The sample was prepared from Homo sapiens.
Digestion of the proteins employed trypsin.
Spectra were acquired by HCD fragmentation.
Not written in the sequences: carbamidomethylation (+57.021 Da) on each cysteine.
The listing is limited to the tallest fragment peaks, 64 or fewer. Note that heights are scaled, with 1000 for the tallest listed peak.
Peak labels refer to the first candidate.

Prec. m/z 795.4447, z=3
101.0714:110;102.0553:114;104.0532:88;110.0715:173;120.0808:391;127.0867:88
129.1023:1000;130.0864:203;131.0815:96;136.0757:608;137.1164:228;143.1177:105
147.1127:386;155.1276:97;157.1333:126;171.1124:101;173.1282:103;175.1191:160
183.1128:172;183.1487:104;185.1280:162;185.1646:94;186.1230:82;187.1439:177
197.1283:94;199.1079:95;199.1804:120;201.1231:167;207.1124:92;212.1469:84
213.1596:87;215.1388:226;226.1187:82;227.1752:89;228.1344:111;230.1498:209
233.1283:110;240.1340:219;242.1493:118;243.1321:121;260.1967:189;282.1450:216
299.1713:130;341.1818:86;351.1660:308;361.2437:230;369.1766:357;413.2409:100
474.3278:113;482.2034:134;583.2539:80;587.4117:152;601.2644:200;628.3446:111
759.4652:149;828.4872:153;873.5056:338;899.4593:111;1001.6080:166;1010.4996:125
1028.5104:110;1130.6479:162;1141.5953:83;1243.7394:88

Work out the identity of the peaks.
- y1, 147.1127
- y2, 260.1967
- y3, 361.2437
- y4, 474.3278
- y5, 587.4117
- y7, 759.4652
- y8, 873.5056
- y9, 1001.6080
- y10, 1130.6479
- y11, 1243.7394
- y15²⁺, 828.4872
- b3, 282.1450
- b4, 369.1766
- b6, 601.2644
- b10, 1028.5104
- b11, 1141.5953
- b17²⁺, 899.4593
- y1-H2O, 129.1023
- y1-NH3, 130.0864
- b4-H2O, 351.1660
- b5-H2O, 482.2034
- b6-H2O, 583.2539
- b10-H2O, 1010.4996
- a2, 183.1128
- a4, 341.1818
- int(PTTI), 413.2409
- immonium Q, 101.0714
- immonium E, 102.0553
- immonium M, 104.0532

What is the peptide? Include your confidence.
[-17.0265]-QVASMTKPTTIIEKNGDILTLK
Match probability: 0.99

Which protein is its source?
Fatty acid-binding protein, heart (FABP3, P05413), residues 32 to 53.

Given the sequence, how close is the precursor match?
+3.8 ppm, based on a calculated m/z of 795.4417.